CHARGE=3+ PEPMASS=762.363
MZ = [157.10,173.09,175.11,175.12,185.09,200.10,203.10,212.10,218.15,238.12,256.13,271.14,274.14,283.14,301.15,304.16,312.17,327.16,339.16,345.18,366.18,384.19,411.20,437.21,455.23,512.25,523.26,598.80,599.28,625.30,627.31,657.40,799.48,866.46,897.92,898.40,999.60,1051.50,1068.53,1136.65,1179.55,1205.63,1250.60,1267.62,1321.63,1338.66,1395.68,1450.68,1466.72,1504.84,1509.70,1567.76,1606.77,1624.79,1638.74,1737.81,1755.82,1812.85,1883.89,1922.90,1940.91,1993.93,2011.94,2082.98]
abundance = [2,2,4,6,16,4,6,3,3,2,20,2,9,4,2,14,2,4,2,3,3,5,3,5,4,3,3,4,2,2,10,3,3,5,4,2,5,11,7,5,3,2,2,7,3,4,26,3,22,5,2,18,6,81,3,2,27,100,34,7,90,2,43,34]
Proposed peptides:
* TTAAGAGMGTAGAAGAPGMRPPEER	0.99
Modifications: none
Calculated monoisotopic mass: 2284.0688 Da
Explained intensity: 91%
Species: Streptomyces rimosus
Residues the ladder does not order: G7-M8, G15-A16, P17-R20, P22-E23
Interpreted peaks: 173.09 is int(TA), 175.11 is a2, 175.12 is y1, 185.09 is b2-H2O, 200.10 is int(AAG), 203.10 is b2, 256.13 is b3-H2O, 271.14 is int(AAGA), 274.14 is b3, 283.14 is int(GAPG), 301.15 is int(TAAG), 304.16 is y2, 327.16 is b4-H2O, 345.18 is b4, 384.19 is b5-H2O, 455.23 is b6-H2O, 512.25 is b7-H2O, 598.80 is y11++, 627.31 is y5, 897.92 is y19-H2O++, 1051.50 is y9-NH3, 1068.53 is y9, 1179.55 is y11-NH3, 1250.60 is y12-NH3, 1267.62 is y12, 1321.63 is y13-NH3, 1338.66 is y13, 1395.68 is y14, 1466.72 is y15, 1567.76 is y16, 1606.77 is y17-H2O, 1624.79 is y17, 1737.81 is b21-H2O, 1755.82 is b21, 1812.85 is y19, 1883.89 is y20, 1922.90 is y21-H2O, 1940.91 is y21, 1993.93 is y22-H2O, 2011.94 is y22, 2082.98 is y23

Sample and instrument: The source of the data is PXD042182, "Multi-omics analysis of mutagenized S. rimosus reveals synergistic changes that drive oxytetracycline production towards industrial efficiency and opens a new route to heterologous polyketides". Derived from Streptomyces rimosus subsp. rimosus. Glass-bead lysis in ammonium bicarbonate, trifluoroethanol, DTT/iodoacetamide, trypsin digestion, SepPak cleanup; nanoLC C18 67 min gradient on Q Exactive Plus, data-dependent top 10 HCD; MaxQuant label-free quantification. Proteins were cut into peptides with trypsin. Fragment m/z values are singly charged equivalents where a charge could be assigned, and as recorded otherwise.